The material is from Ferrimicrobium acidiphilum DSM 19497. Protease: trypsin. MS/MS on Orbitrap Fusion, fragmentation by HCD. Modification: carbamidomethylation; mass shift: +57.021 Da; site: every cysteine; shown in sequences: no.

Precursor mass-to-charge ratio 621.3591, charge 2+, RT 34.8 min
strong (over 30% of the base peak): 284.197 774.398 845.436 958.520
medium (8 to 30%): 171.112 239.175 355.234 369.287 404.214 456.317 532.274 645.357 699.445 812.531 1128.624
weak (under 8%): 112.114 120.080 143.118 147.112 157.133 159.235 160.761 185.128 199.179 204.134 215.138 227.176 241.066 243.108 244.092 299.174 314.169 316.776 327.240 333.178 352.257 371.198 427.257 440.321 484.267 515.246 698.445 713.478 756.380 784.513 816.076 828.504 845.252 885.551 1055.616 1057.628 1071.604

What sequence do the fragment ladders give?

The uncharged mass of the precursor at m/z 621.3591 (2+) is 1240.704 Da.

Reading the y ions from the C-terminus, with water plus a proton (19.018) as the start:
y1 147.112: +128.094 = K
y2 204.134: +57.022 = G
y3 333.178: +129.044 = E
y4 404.214: +71.036 = A
y5 532.274: +128.060 = Q
y6 645.357: +113.083 = L/I
y7 774.398: +129.041 = E
y8 845.436: +71.038 = A
y9 958.520: +113.084 = L/I
y10 1071.604: +113.084 = L/I
y11 1128.624: +57.020 = G
The last y ion falls 113.09 short of MH+, which corresponds to L/I

b series, N-terminal residue first, counted from a proton (1.007):
b2 171.112: +170.105 = a gap (could be A + V, or G + L/I, in either order)
b3 284.197: +113.085 = L/I

The peptide assignment is IGLLAELQAEGK, for which the calculated mass is 1240.703 Da. The mass differences alone cannot distinguish L from I.

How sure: very high
Labelled peaks: 143.118 a2; 147.112 y1; 157.133 internal-LA-CO; 171.112 b2; 185.128 internal-LA; 199.179 internal-LL-CO; 204.134 y2; 227.176 internal-LL; 284.197 b3; 314.169 internal-LAE; 333.178 y3; 355.234 internal-GLLA; 404.214 y4; 427.257 internal-LLAE; 515.246 y5-NH3; 532.274 y5; 645.357 y6; 774.398 y7; 845.436 y8; 958.520 y9; 1071.604 y10; 1128.624 y11